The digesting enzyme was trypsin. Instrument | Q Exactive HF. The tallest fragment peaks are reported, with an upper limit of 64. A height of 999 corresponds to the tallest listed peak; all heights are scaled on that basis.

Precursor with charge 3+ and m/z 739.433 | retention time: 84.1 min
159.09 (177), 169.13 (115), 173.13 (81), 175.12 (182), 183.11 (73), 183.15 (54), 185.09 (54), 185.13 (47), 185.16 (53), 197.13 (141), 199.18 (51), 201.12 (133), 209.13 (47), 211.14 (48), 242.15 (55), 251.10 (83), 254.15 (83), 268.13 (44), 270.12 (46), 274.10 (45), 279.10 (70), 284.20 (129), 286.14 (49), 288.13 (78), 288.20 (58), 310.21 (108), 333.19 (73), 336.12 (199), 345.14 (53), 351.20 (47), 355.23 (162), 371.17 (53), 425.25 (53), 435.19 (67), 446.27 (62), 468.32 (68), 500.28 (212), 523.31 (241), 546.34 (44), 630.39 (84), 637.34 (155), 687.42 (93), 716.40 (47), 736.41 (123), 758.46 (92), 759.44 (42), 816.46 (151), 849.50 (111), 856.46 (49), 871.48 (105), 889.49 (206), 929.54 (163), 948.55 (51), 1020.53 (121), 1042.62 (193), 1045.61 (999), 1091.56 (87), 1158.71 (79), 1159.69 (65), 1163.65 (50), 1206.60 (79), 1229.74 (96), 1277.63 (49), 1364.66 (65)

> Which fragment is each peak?
159.09 is Imm-W | 175.12 is y1 | 270.12 is b2-H2O | 284.20 is int. LGL | 288.13 is b2 | 310.21 is int. IPV | 355.23 is int. GLLA | 371.17 is b3-H2O | 425.25 is y7^2+ | 500.28 is y4 | 523.31 is y9^2+ | 546.34 is int. PVIVH | 637.34 is y5 | 736.41 is y6 | 849.50 is y7 | 856.46 is b8-H2O | 948.55 is y8 | 1045.61 is y9 | 1158.71 is y10 | 1229.74 is y11

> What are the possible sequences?
  WTTTTLGLLAIPVIVHPIDR (99%)
Likely also present: ISADAMMQALLGTR (2+, m/z 739.38): 201.12 is b2 | 333.19 is y3 | 446.27 is y4 | 630.39 is y6 | 758.46 is y7 | 889.49 is y8 | 1020.53 is y9 | 1206.60 is y11 | 1277.63 is y12 | 1364.66 is y13